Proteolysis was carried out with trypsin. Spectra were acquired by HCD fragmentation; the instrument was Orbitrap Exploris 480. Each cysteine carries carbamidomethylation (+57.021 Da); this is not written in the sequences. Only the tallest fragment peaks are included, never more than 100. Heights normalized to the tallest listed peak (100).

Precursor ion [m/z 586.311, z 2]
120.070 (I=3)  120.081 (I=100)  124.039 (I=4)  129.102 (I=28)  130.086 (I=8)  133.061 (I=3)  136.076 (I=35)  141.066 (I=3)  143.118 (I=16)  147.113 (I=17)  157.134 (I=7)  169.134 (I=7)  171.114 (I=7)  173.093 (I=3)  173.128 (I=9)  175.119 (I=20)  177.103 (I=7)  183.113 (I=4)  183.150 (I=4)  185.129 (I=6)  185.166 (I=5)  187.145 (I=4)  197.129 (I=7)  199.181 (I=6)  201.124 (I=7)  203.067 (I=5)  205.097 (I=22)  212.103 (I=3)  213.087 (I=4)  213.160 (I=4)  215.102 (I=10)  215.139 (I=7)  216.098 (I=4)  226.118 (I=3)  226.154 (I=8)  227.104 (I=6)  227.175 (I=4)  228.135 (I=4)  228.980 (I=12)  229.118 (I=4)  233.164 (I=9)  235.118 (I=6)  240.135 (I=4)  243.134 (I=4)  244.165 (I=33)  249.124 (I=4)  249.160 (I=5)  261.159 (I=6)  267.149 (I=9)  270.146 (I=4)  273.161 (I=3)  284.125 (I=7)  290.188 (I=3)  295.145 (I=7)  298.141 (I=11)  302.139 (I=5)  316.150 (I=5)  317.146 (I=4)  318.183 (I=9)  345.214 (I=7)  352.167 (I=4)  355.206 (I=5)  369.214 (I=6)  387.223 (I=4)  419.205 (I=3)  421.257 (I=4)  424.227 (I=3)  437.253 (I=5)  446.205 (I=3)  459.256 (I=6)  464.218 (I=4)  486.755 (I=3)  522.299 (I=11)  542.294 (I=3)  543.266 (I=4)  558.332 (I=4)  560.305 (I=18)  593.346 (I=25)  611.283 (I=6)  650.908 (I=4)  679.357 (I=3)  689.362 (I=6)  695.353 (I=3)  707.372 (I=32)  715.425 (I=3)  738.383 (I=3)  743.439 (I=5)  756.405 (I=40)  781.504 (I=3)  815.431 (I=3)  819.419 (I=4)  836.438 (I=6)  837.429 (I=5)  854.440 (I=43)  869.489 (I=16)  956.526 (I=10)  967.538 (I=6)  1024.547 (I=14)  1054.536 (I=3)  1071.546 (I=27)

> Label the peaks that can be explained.
147.113 (y1); 244.165 (y2); 345.214 (y3); 459.256 (y4); 560.305 (y5); 707.372 (y6); 854.440 (y7); 1024.547 (y9); 205.097 (b2); 318.183 (b3); 129.102 (y1-H2O); 130.086 (y1-NH3); 226.154 (y2-H2O); 542.294 (y5-H2O); 689.362 (y6-H2O); 836.438 (y7-H2O); 695.353 (b6-H2O); 177.103 (a2); 290.188 (a3); 317.146 (internal TNT); 464.218 (internal FTNT); 120.081 (Imm-F)

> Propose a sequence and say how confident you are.
FGIFFTNTPK (confidence 0.99)